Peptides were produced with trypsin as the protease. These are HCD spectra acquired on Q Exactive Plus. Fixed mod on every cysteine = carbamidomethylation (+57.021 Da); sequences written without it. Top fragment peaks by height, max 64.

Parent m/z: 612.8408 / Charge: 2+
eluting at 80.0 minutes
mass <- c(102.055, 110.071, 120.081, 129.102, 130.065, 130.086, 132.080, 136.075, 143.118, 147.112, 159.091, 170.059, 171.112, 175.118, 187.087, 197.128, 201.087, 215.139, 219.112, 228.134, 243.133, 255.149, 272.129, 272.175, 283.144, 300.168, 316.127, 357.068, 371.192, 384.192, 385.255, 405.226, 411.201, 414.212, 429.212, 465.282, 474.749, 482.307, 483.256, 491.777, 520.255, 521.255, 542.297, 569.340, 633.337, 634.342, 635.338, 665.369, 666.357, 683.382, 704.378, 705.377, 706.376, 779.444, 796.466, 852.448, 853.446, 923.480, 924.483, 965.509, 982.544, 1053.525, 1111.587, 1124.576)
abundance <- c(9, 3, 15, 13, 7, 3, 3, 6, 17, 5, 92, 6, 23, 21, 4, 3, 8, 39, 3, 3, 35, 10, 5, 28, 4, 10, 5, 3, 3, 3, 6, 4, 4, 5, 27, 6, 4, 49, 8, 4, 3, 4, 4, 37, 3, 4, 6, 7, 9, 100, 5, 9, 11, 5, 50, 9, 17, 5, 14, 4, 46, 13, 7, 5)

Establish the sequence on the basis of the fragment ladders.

The 2+ precursor at m/z 612.8408 corresponds to a neutral mass of 1223.667 Da.

y ladder, starting at 19.018 for water plus a proton, read from the C-terminus:
y1 175.118: +156.100 = R
y3 385.255: +210.137 = maybe L/I + P; order not shown
y4 482.307: +97.052 = P
y5 569.340: +87.033 = S
y6 683.382: +114.042 = N
y7 796.466: +113.084 = L/I
y8 982.544: +186.078 = W
y9 1111.587: +129.043 = E
Gap from the last y ion to MH+: 113.09 = L/I

Beginning at a proton (1.007), read the b ions from the N-terminus:
b2 243.133: +242.126 = maybe E + L/I, or K + N; order not shown
b3 429.212: +186.079 = W
b4 542.297: +113.085 = L/I

Together the steps give LEWLNSP<210.137>R, with each open stretch written as its mass. L stands for leucine or isoleucine, which have the same mass.

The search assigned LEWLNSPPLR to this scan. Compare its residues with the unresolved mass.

Gap 210.137 -> PL (210.137)
Calculated mass 1223.666 Da; observed 1223.667 Da.

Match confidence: 99%
Peak identities: {"immonium E": 102.055, "immonium W": 159.091, "y1": 175.118, "a2": 215.139, "internal-LN": 228.134, "b2": 243.133, "internal-WL-CO": 272.175, "internal-WL": 300.168, "internal-EW": 316.127, "y3": 385.255, "b3-H2O": 411.201, "internal-WLN": 414.212, "b3": 429.212, "y4-NH3": 465.282, "y4": 482.307, "y8++": 491.777, "b4": 542.297, "y5": 569.340, "y6-H2O": 665.369, "y6-NH3": 666.357, "y6": 683.382, "y7-NH3": 779.444, "y7": 796.466, "y8-NH3": 965.509, "y8": 982.544, "y9": 1111.587}